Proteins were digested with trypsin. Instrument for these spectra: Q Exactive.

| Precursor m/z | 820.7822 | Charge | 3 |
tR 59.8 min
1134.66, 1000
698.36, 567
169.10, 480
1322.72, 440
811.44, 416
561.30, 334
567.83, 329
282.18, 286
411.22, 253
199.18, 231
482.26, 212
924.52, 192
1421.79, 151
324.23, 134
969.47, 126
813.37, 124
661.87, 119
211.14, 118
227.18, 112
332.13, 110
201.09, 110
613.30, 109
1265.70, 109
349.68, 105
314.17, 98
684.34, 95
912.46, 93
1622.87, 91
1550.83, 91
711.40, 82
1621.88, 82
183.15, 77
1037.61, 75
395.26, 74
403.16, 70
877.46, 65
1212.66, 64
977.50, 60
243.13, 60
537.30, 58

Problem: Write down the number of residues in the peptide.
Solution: 23 residues.

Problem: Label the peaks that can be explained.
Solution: 561.30 y5, 698.36 y6 +H, 349.68 y6^2, 811.44 y7 +I, 924.52 y8 +L, 1037.61 y9 +L, 1134.66 y10 +P, 567.83 y10^2, 1265.70 y11 +M, 1322.72 y12 +G, 661.87 y12^2, 1421.79 y13 +V, 711.40 y13^2, 1550.83 y14 +E, 1621.88 y15 +A, 227.18 b2 +IL, 324.23 b3 +P, 395.26 b4 +A, 199.18 a2, 169.10 internal PA, 183.15 internal LP-CO, 201.09 internal EA, 211.14 internal LP, 243.13 internal IE, 282.18 internal LPA, 314.17 internal AIE, 332.13 internal EAM, 403.16 internal EAMA, 411.22 internal PAIE, 482.26 internal PAIEA, 613.30 internal PAIEAM

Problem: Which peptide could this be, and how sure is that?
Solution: ILPAIEAMAEVGMPLLIHGEVTR
Match probability: 99%
Next best: none in contention

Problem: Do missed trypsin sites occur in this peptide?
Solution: None were missed.